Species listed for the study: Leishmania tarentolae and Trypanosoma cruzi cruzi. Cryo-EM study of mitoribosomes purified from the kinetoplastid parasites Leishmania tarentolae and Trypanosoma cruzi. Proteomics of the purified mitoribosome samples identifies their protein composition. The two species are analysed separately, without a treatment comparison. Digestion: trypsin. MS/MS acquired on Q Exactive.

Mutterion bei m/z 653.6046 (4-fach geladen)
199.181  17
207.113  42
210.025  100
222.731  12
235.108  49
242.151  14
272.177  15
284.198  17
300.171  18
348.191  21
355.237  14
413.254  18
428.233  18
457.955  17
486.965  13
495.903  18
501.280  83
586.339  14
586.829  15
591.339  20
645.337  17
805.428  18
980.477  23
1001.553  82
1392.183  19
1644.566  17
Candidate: YAIYATPEAYALLGLPVVDHGIHK [high, 90%]
Modifications: none | Monoisotopic mass: 2610.3846 Da | Precursor mass error: +1.8 ppm | Matched intensity: 54% | Bonds covered: 7 of 23
Fragment matches: 591.339 = y5+ | 805.428 = y7+ | 1001.553 = y9+ | 501.280 = y9++ | 586.339 = y11++ | 235.108 = b2+ | 348.191 = b3+ | 980.477 = b9+ | 207.113 = a2+ | 284.198 = internal LLG | 355.237 = internal ALLG